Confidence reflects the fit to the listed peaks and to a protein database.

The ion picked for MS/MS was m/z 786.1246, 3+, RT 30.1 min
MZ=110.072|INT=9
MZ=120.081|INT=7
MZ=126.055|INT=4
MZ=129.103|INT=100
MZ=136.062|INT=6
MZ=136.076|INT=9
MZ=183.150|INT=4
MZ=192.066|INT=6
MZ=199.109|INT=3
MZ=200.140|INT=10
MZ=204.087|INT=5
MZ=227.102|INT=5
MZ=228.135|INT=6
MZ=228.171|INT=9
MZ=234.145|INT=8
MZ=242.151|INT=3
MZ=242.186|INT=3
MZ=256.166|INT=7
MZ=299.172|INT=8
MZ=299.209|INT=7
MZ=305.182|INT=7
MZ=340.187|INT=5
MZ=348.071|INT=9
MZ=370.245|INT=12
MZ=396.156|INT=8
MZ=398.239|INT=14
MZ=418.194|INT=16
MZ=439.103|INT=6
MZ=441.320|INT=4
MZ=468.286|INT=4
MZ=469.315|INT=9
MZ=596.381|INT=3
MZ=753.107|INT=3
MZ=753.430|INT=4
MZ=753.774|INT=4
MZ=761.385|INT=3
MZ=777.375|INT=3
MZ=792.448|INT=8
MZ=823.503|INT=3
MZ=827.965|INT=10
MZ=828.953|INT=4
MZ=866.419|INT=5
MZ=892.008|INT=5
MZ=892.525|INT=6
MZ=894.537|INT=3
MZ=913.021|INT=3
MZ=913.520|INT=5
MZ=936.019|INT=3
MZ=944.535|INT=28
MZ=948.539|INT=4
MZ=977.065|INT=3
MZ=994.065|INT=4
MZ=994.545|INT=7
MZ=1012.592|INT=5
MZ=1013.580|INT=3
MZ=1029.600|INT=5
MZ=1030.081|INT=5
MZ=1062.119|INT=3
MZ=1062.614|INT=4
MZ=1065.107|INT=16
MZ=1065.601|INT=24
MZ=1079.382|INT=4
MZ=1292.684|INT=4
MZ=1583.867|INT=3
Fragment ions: [(234.145, "y2 +KS"), (305.182, "y3 +A"), (866.419, "y8"), (1292.684, "y12"), (944.535, "y17++"), (994.065, "y18++ +V"), (1065.107, "y20++ +AA"), (753.107, "y21+++ +K"), (228.171, "b2 +VK"), (299.209, "b3 +A"), (370.245, "b4 +A"), (469.315, "b5 +V"), (977.065, "b18++"), (1062.119, "b20++ +VA"), (936.019, "y17-NH3++"), (441.320, "a5"), (242.151, "internal AAV"), (299.172, "internal NIA"), (340.187, "internal PEL"), (468.286, "internal PELK"), (596.381, "internal PELKK"), (120.081, "imm. F"), (1062.614, "b20++ iso1"), (1065.601, "y20++ iso1")]
Top candidate: VKAAVPELKKNIAKGEEFVAKS (90%)
Modified residues: none
Formula: C107H182N28O31
Calculated mass: 2355.3526 Da
Explained intensity: 36%
From protein: Malate dehydrogenase, mitochondrial (LOC103509286, A0A3Q0IXQ7)
Position in protein: 228-249
Protein's organism: Diaphorina citri

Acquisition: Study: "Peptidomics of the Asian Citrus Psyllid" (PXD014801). In terms of species, the sample is from Diaphorina citri. These peptides were analyzed without prior protease digestion. The instrument was Orbitrap Fusion Lumos.